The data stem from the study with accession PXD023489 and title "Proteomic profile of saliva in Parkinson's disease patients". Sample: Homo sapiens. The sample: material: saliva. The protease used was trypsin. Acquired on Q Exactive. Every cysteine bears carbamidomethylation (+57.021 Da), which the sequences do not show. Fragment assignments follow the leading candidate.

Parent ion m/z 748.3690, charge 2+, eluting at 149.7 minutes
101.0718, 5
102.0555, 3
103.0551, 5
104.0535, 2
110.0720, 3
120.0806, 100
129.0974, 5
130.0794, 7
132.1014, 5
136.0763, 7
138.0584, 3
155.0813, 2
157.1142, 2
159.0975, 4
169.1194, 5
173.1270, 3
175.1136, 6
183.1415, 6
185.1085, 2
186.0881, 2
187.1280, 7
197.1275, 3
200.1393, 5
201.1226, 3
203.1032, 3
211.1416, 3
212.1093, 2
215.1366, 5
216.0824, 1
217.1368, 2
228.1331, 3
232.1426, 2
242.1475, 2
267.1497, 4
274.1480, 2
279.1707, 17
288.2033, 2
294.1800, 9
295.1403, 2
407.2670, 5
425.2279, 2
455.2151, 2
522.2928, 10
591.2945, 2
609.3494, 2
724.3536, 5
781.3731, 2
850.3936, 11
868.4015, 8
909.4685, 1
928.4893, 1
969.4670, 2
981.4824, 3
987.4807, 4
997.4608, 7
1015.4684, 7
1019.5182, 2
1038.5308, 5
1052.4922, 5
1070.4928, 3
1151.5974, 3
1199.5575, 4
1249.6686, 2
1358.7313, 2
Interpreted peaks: y1 +L 132.10, y2 +F 279.17, b2 +TT 203.10, b6 609.35, b11 1070.49, b11-H2O 1052.49, b12-H2O 1199.56, int PPV 294.18, int PPVL 407.27, int PPVLD 522.29, F immonium 120.08
First choice: TTPPVLDSDGSFFL
Assignment confidence: 0.75
Runners-up: something unlisted (confidence 0.25)